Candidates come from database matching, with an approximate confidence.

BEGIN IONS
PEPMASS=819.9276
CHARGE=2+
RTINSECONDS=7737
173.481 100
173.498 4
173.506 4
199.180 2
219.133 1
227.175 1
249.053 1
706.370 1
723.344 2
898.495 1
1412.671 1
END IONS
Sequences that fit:
#1 LISC[Carboxymethyl]LKSLPFVC[Carboxymethyl]SI: 60%
#2 anything else: 40%
Identified fragments: 199.180 (a2), 723.344 (y6), 898.495 (b8-H2O), 219.133 (y2), 227.175 (b2), 1412.671 (y12)

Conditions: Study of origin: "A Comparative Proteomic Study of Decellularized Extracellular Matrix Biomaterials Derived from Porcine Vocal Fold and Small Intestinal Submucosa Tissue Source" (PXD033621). Species sampled: Sus scrofa. Proteins were proteolysed with trypsin. Measured on Orbitrap Fusion.